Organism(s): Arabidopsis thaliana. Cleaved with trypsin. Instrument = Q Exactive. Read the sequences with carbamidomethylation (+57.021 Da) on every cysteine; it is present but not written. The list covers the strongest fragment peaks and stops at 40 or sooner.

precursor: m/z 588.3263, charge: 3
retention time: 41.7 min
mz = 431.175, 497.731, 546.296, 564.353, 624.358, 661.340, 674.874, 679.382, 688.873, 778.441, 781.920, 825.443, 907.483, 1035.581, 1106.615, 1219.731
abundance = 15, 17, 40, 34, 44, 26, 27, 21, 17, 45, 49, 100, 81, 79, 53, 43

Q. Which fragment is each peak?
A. 564.353 [y4], 679.382 [y5 +D], 778.441 [y6 +V], 907.483 [y7 +E], 1035.581 [y8 +K], 1106.615 [y9 +A], 674.874 [y11^2 +EL], 781.920 [y13^2 +DV], 825.443 [y14^2 +S], 431.175 [int. SDVE]

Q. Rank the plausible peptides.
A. {"LSDVELAKEVDYLLR": "99%"}

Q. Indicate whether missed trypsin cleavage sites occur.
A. Cleavage was missed after K8, for a total of 1.